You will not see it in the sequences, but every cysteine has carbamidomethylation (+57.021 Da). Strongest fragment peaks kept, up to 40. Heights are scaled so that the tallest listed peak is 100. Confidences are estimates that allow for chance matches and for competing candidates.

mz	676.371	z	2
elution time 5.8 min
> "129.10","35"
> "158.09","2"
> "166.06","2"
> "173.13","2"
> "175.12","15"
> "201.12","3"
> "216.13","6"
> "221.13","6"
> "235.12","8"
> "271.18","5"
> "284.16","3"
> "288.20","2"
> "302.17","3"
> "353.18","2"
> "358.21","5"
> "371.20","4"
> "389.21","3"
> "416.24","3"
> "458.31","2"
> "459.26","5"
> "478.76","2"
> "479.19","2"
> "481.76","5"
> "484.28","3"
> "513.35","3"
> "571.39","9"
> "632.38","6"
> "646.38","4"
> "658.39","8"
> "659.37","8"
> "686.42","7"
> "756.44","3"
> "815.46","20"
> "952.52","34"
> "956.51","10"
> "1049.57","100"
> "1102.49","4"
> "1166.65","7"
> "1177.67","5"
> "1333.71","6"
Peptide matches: {"SSKPHEDIIGIR": 0.99}
Modified residues: none
Chemical formula: C58H98N18O19
Monoisotopic mass: 1350.7256 Da
Share of listed intensity explained: 60%
Cleavages seen: 9 of 11
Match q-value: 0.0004
Stretches of unproven order: I9-G10
Assigned peaks: y(1)-NH3 at 158.09, y(1) at 175.12, int(SK) at 216.13, int(PH) at 235.12, y(2)-NH3 at 271.18, y(2) at 288.20, y(4) at 458.31, int(PHED) at 479.19, y(5) at 571.39, y(6) at 686.42, y(7) at 815.46, y(8) at 952.52, y(9) at 1049.57, y(10) at 1177.67

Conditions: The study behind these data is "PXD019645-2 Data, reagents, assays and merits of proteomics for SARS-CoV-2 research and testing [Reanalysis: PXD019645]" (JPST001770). The digest was prepared with trypsin. The instrument was Orbitrap Fusion Lumos.